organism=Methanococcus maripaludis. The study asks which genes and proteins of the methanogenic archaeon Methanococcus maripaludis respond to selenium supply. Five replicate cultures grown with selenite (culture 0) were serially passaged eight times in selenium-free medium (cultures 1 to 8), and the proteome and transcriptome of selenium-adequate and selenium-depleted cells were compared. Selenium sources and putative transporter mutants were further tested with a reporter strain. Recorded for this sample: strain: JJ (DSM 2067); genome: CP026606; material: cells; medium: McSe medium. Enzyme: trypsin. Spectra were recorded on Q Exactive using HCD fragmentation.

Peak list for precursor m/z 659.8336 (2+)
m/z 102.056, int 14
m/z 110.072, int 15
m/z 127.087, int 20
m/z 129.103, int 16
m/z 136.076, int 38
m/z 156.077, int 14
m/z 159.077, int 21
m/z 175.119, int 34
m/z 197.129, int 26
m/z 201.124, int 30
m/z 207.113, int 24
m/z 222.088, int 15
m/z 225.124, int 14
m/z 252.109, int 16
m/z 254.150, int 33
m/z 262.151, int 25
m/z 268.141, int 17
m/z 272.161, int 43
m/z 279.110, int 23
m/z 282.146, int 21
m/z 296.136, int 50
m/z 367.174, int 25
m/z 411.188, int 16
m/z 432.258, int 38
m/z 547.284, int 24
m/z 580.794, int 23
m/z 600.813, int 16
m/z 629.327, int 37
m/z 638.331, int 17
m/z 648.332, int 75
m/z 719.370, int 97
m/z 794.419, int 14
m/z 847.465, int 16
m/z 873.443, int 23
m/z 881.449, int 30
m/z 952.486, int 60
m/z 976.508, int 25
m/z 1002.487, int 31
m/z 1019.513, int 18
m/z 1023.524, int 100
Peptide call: TH[Carbamidomethyl]AASGITNFSR
Est. probability: 45%
Other contenders: [Carbamidomethyl]-THAASGITNFSR [35%]
The doubt is over which residue is modified.
Peak labels (top candidate): [(175.119, "y1"), (262.151, "y2"), (794.419, "y7"), (881.449, "y8"), (952.486, "y9"), (1023.524, "y10"), (296.136, "b2"), (367.174, "b3"), (268.141, "a2"), (254.150, "int GIT-H2O"), (272.161, "int GIT"), (110.072, "immonium H")]